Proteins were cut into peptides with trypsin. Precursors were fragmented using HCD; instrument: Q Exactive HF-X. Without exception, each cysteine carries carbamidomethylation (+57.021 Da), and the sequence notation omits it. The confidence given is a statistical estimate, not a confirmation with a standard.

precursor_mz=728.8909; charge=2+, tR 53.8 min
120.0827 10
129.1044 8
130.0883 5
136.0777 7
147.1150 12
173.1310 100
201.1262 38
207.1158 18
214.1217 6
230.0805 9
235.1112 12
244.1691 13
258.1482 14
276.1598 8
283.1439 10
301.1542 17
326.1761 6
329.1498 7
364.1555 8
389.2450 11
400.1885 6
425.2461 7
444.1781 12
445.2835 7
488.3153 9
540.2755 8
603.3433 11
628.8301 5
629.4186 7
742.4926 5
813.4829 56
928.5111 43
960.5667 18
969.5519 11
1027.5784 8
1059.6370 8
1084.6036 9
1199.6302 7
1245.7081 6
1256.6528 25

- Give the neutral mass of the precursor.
  1455.767 Da, which is the difference m/z − 1.00728 multiplied by 2.

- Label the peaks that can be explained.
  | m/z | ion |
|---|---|
| 147.12 | y1 |
| 276.16 | y2 |
| 389.25 | y3 |
| 488.32 | y4 |
| 603.34 | y5 |
| 813.48 | y7 |
| 928.51 | y8 |
| 1027.58 | y9 |
| 1084.60 | y10 |
| 1199.63 | y11 |
| 1256.65 | y12 |
| 628.83 | y12²⁺ |
| 201.13 | b2 |
| 258.15 | b3 |
| 129.10 | y1-H2O |
| 130.09 | y1-NH3 |
| 173.13 | a2 |
| 230.08 | int. GN(+0.98)G |
| 326.18 | int. DPI |
| 329.15 | int. GN(+0.98)GV |
| 425.25 | int. VDPI |

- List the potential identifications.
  {"SLGN(+0.98)GVDPIDVIEK": 0.99}